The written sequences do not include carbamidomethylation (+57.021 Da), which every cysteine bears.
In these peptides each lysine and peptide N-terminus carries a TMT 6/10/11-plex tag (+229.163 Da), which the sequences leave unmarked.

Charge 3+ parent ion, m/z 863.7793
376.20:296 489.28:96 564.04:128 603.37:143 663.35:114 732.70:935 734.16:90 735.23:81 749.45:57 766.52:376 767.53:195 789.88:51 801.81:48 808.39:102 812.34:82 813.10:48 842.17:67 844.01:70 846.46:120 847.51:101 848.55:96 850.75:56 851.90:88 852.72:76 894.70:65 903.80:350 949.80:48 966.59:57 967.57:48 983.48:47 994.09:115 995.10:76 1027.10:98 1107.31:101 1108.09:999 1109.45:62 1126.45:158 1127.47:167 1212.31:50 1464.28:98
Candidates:
- GNYVACGGLDNICSIYNLK | 0.99
Mods: only the fixed ones
Theoretical neutral mass: 2588.3133 Da
Precursor error: +1.1 ppm
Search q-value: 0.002
Observed mass: 2588.316 Da
Explained peaks: 376.20 = y1; 489.28 = y2; 564.04 = b3 or y7^2+; 603.37 = y3; 663.35 = b4; 732.70 = b12^2+; 734.16 = b5; 749.45 = y4-NH3; 766.52 = y4; 767.53 = y4 isotope; 812.34 = b13^2+; 903.80 = b15-H2O^2+; 966.59 = y6; 994.09 = b16^2+; 1107.31 = b18^2+; 1109.45 = y7-NH3; 1126.45 = y7

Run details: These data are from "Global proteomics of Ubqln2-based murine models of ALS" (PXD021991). Species listed for the study: Homo sapiens and Mus musculus. Conditions of this sample: material: hippocampus; tmt channels: Ubqln2 knockout and wild type littermates mixed; method: TMT10-plex SPS-MS3, Orbitrap Fusion; fraction: 1. The digesting enzyme was trypsin. Fragmentation: CID. Fragment m/z values are accurate only to about 0.5.